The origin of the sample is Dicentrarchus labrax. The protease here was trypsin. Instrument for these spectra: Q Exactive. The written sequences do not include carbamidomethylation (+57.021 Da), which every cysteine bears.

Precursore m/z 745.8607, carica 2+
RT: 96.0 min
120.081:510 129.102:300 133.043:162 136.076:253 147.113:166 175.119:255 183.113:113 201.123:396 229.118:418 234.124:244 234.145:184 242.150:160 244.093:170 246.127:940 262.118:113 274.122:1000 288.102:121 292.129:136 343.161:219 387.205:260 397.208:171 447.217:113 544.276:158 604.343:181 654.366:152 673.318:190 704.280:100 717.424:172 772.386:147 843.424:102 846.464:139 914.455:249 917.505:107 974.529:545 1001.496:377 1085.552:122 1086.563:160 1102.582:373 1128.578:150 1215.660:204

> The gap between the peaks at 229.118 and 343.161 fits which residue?
Measured gap 114.043 versus residue mass 114.043: a match to asparagine (N).

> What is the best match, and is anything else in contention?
{"VENFSAAVEFYSK": 0.99}

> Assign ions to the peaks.
mz,ion
120.081,imm(F)
129.102,y(1)-H2O
136.076,imm(Y)
147.113,y(1)
201.123,a(2)
229.118,b(2)
234.145,y(2)
242.150,internal-AAV
343.161,b(3)
397.208,y(3)
544.276,y(4)
673.318,y(5)
772.386,y(6)
843.424,y(7)
914.455,y(8)
1001.496,y(9)

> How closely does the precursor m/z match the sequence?
The calculated m/z is 745.8617, so the error is -1.4 ppm.

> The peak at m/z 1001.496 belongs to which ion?
Peak m/z 1001.496 -> y(9): the last 9 residues (SAAVEFYSK), charge 1+.

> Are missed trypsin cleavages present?
None present.

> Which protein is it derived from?
Small glutamine-rich tetratricopeptide repeat-containing protein alpha (sgta, A0A8P4KPI8), residues 105 to 117.